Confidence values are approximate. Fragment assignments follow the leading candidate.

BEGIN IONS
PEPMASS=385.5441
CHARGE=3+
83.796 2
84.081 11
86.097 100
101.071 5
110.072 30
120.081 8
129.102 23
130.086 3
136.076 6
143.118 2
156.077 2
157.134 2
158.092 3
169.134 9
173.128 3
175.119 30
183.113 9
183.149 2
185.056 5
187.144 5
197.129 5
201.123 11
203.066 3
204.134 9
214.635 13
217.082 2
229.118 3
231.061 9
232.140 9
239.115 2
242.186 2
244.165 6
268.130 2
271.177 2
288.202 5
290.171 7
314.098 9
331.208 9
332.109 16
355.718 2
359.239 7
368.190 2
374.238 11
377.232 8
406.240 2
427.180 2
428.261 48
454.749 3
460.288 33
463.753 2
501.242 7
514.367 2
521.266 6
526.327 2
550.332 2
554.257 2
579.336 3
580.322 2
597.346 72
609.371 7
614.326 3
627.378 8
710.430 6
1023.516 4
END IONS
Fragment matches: 175.12 -> y1 +R | 288.20 -> y2 +L | 359.24 -> y3 +A | 460.29 -> y4 +T | 597.35 -> y5 +H | 710.43 -> y6 +I | 355.72 -> y6++ | 406.24 -> y7++ +T | 463.75 -> y8++ +D | 521.27 -> y9++ +D | 229.12 -> b2 +LD | 158.09 -> y1-NH3 | 271.18 -> y2-NH3 | 579.34 -> y5-H2O | 580.32 -> y5-NH3 | 290.17 -> y5-H2O++ | 454.75 -> y8-H2O++ | 1023.52 -> y9-H2O | 427.18 -> b4-H2O | 201.12 -> a2 | 203.07 -> int DD-CO | 217.08 -> int DT | 231.06 -> int DD | 239.12 -> int HT | 314.10 -> int DDT-H2O | 332.11 -> int DDT | 86.10 -> Imm-L/I | 110.07 -> Imm-H
Proposed sequence: LDDTIHTALR (0.99)
Mods: none
Error: +1.2 ppm
Bonds covered: 9 of 9
Species: Verticillium dahliae
Neutral mass: 1153.610 Da
Order not fixed by the main ion series: none

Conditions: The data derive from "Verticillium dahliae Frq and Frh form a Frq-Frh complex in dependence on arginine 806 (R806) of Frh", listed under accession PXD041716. The sample originates from Verticillium dahliae JR2. The sample: strain: JR2; material: mycelium; medium: simulated xylem medium; time: 2 days; extract: GFP pull-down eluate. Protein digestion was performed with trypsin. The peptides were measured on Q Exactive HF. Note that fragments of known charge are reported as if singly charged.